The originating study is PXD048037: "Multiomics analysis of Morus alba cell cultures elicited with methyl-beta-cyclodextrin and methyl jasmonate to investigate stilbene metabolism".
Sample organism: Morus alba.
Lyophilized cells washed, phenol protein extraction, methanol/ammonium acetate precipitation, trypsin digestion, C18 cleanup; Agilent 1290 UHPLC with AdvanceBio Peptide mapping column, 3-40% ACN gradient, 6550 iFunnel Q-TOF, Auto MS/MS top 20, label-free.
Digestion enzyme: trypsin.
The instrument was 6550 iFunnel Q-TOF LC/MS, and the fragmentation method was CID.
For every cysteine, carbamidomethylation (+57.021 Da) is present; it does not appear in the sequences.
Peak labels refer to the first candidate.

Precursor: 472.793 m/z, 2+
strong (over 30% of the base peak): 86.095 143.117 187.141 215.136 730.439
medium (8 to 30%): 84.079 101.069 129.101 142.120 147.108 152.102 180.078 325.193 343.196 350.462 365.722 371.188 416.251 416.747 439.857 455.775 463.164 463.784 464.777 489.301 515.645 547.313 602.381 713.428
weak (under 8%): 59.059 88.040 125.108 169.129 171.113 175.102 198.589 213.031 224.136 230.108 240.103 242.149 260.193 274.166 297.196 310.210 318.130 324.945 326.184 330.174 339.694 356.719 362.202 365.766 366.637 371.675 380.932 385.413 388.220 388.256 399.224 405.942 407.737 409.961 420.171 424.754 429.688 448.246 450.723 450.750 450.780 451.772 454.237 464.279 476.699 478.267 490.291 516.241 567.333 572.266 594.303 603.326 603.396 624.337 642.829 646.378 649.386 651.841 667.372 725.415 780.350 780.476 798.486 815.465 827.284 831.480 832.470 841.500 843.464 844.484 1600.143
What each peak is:
ion	m/z
y2 +LK	260.193
y3 +Q	388.256
y4 +T	489.301
y5 +L	602.381
y6 +Q	730.439
y6^2	365.722
y7 +T	831.480
y7^2	416.251
b2 +LT	215.136
b3 +Q	343.196
b7	798.486
y1-H2O	129.101
y6-NH3	713.428
y6-H2O^2	356.719
y7-NH3^2	407.737
b3-H2O	325.193
b6-H2O	667.372
b7-H2O	780.476
a2	187.141
precursor-H2O^2	463.784
precursor-NH3^2	464.279
int. QL	242.149
Imm-K-NH3	84.079
Imm-L/I	86.095
Imm-Q	101.069
Peptide: LTQLTQLK, very strong
Molecular formula: C42H77N11O13
Theoretical neutral mass: 943.5702 Da
Backbone bonds with an ion: 7 of 7
Source protein: DNA-damage-repair/toleration protein (L484_012628, W9SHL7)
Position in protein: 180-187
Order not shown by the fragments: none